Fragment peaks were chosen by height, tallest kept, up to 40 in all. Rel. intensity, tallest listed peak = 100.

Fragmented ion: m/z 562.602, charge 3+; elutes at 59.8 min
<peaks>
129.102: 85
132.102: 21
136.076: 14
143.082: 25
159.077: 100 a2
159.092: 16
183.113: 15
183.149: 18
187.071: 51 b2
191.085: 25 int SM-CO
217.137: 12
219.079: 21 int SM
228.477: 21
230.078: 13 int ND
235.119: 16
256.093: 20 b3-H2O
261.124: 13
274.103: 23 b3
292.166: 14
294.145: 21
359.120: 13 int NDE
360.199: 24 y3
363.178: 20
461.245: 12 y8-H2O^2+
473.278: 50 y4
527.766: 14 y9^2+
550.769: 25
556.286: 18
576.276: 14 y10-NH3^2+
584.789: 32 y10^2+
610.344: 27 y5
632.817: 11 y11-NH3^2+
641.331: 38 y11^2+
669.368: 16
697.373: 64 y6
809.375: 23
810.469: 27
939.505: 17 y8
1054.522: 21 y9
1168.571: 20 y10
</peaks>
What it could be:
1) DASMLNDELSHINAR	very high, 99%
PTMs: none
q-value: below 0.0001
Taxon: Homo sapiens
Measured neutral mass: 1684.784 Da
Stretches of unproven order: D1-A2, E8-L9, N13-R15

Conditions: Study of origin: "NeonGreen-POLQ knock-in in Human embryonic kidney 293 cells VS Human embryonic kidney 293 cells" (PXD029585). The sample is from Homo sapiens. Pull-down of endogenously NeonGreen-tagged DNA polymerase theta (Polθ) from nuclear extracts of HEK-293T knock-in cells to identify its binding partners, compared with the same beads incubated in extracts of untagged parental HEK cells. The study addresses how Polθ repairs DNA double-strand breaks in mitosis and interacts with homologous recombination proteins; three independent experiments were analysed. The enzyme used for digestion was trypsin. Fragmentation: HCD; instrument: Orbitrap Exploris 480.